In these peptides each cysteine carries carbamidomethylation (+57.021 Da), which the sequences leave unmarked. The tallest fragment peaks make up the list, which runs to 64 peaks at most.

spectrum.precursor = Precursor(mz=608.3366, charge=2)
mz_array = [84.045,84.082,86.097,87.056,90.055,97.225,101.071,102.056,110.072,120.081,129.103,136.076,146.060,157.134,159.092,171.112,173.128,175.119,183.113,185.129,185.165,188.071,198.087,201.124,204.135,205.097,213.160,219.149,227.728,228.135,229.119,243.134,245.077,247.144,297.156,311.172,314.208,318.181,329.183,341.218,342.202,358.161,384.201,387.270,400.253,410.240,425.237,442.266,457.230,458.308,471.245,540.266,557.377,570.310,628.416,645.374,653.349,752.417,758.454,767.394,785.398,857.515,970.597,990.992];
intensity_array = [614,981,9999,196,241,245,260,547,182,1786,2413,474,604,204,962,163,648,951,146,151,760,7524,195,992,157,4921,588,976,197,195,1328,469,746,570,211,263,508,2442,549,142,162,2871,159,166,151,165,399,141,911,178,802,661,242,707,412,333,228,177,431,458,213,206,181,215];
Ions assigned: {"205.097": "y1 +W", "318.181": "y2 +L", "229.119": "b2 +ID", "358.161": "b3 +E", "471.245": "b4 +L", "570.310": "b5 +V", "785.398": "b7 +QS", "767.394": "b7-H2O", "201.124": "a2", "185.165": "internal-LV-CO", "213.160": "internal-LV", "228.135": "internal-VQ", "243.134": "internal-EL", "245.077": "internal-DE", "311.172": "internal-QSI-H2O", "314.208": "internal-SIL", "329.183": "internal-QSI", "341.218": "internal-LVQ", "342.202": "internal-ELV", "442.266": "internal-QSIL", "457.230": "internal-DELV", "84.045": "imm(E-H2O)", "86.097": "imm(L/I)", "101.071": "imm(Q)", "102.056": "imm(E)", "159.092": "imm(W)"}
Likeliest peptide: IDELVQSILW
Reliability: high
Not ruled out: nothing close
Modified residues: none
Molecular formula: C57H90N12O17
Precursor mass error: +3.3 ppm
Backbone bonds with an ion: 7 of 9
Source protein: Response regulator (MXAN_5688, Q1D0J7)
Residues: 118-127

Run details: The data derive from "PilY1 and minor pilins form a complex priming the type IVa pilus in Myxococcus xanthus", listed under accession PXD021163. In terms of species, the sample is from Myxococcus xanthus DK 1622. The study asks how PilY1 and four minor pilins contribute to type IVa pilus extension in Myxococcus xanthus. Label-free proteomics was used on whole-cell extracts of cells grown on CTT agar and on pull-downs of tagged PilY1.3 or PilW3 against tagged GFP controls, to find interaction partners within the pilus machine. The protease here was trypsin. Acquisition was done on Q Exactive.